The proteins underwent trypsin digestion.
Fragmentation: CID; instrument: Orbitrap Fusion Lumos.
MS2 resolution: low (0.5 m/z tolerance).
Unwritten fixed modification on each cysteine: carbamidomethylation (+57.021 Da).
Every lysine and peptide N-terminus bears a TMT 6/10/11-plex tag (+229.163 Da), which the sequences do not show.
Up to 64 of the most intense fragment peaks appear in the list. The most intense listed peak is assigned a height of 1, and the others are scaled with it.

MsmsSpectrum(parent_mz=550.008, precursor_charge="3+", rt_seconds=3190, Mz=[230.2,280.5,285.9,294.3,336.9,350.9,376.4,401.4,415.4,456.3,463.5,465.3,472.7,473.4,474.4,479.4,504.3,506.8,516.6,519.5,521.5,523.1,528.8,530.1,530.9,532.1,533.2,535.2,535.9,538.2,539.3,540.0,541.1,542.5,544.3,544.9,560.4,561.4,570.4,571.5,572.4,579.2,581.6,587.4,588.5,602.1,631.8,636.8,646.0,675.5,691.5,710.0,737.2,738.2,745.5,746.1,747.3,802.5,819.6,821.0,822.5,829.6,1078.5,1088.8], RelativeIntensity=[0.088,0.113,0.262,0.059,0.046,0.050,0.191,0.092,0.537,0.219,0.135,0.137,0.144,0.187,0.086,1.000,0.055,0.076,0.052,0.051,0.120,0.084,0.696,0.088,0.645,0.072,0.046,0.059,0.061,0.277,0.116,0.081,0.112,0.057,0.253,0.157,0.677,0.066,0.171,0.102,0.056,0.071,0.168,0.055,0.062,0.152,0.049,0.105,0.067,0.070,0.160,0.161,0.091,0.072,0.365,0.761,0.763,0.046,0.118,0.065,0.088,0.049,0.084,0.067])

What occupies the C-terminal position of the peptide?
Lysine [K].

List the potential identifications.
KLEQMPSK [0.99]

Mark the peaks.
294.3 → b(1)^2
350.9 → b(2)^2
376.4 → y(1)
401.4 → y(5)-18^2
415.4 → b(3)^2
463.5 → y(2)
479.4 → b(4)^2
535.9 → b(5)-18^2
542.5 → y(3)-18
544.3 → p-18^3
544.9 → b(5)^2
560.4 → y(3)
561.4 → y(3) isotope
587.4 → b(1)
691.5 → y(4)
802.5 → y(5)-17
819.6 → y(5)
829.6 → b(3)
1088.8 → b(5)

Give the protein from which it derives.
Poly [ADP-ribose] polymerase 1 (PARP1, P09874), residues 600 to 607.

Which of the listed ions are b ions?
b1, b2, b3, b4 and b5.

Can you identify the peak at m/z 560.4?
Ion y(3) is the peak at m/z 560.4: the last 3 residues (PSK), charge 1+.